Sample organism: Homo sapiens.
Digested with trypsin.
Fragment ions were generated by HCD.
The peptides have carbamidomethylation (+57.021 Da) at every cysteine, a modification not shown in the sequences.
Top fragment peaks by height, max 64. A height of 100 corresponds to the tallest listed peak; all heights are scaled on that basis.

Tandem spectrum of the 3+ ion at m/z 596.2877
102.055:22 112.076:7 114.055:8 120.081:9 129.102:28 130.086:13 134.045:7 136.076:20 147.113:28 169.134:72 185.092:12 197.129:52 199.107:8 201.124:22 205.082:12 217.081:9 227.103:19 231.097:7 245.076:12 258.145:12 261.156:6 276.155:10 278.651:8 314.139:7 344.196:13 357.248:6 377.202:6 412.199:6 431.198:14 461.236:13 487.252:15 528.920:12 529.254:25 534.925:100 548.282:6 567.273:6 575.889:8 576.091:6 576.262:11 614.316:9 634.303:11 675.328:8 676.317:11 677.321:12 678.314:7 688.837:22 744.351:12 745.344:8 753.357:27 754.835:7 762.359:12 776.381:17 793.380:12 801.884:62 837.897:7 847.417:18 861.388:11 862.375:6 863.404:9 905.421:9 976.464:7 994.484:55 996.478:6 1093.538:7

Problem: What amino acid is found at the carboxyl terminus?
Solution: Lysine, written K.

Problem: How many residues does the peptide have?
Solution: 15 amino acid residues.

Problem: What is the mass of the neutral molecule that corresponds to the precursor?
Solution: Subtract 1.00728 from the m/z and multiply the result by 3: 1785.841 Da.

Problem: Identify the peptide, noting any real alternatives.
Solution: {"[Acetyl]-AAPEERDLTQEQTEK": "99%"}

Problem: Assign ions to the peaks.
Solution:
147.113  y1
276.155  y2
377.202  y3
634.303  y5
762.359  y6
863.404  y7
688.837  y11++
753.357  y12++
801.884  y13++
534.925  y13+++
114.055  b1
185.092  b2
129.102  y1-H2O
130.086  y1-NH3
258.145  y2-H2O
487.252  y4-H2O
744.351  y6-H2O
678.314  b6-H2O
102.055  immonium E